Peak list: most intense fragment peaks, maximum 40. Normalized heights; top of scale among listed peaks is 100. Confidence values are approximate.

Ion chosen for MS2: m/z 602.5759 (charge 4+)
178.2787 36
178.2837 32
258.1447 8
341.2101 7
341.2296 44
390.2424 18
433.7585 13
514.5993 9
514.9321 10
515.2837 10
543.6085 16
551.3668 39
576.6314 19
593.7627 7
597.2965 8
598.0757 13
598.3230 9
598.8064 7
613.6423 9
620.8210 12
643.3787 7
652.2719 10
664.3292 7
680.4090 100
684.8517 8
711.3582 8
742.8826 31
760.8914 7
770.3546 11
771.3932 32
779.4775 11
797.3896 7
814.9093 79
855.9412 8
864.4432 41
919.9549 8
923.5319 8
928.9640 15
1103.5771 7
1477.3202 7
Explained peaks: y5 at 515.2837; y5^2 at 258.1447; y6 at 643.3787; y10 at 1103.5771; y11^2 at 620.8210; y13^2 at 742.8826; y14^2 at 771.3932; y14^3 at 514.5993; y15^2 at 814.9093; y15^3 at 543.6085; y16^2 at 864.4432; y16^3 at 576.6314; y17^2 at 928.9640; b3 at 341.2296; b5 at 551.3668; b6 at 680.4090; b7 at 779.4775; b7^2 at 390.2424; b8^2 at 433.7585; b9 at 923.5319; b14^2 at 760.8914; y17-18^2 at 919.9549; precursor-18^4 at 598.0757; precursor-17^4 at 598.3230; y14^3 13C at 514.9321
Putative peptide: RAIPLEVSGPFHSELMKPAAEK
Confidence in the match: 99%
Precursor mass error: +0.6 ppm; Explained intensity: 77%; Bonds covered: 11 of 21; Protein match: Malonyl CoA-acyl carrier protein transacylase (fabD, P71019); Organism: Bacillus subtilis; Order not fixed by the main ion series: R1-I3, P4-L5, P10-F11, S13-E14, L15-M16, P18-K22

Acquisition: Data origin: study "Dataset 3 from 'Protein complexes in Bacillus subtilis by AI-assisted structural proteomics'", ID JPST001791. The sample was prepared from Bacillus subtilis subsp. subtilis str. 168. Recorded for this sample: strain: 168; material: cells, soluble proteome; treatment: in-cell crosslinking with DSSO; extract: crosslinked peptides enriched by cation exchange and size exclusion chromatography. Enzyme: trypsin. The data come from Orbitrap Fusion Lumos.